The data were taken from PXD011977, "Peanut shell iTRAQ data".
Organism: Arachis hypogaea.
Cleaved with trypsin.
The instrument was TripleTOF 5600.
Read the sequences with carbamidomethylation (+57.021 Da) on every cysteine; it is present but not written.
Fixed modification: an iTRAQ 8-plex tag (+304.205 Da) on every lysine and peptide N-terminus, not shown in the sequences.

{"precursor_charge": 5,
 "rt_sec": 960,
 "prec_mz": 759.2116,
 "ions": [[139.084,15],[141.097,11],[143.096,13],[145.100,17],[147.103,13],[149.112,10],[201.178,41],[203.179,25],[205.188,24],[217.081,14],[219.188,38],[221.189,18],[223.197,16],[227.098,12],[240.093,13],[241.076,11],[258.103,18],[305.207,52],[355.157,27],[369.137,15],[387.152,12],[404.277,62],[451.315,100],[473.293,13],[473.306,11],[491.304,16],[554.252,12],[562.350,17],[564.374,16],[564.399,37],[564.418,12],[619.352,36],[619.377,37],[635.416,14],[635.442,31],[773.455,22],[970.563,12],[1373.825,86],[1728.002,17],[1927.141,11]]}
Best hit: VSAGPGPAKPEQAQQEEQVASENSEALK
Chance of being right: 0.90
Mods: only the fixed ones | Formula: C141[13C]21H267N44[15N]3O56 | Calculated monoisotopic mass: 3791.0105 Da | Precursor mass error: +2.9 ppm | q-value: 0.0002
Peak assignments: 217.081 internal SE, 369.137 internal QEE-H2O, 387.152 internal QEE, 404.277 b1, 451.315 y1, 473.306 b2-H2O, 491.304 b2, 554.252 internal PEQAQ, 562.350 b3, 564.399 y2, 619.377 b4, 635.442 y3, 773.455 b6, 1373.825 b9, 1728.002 b12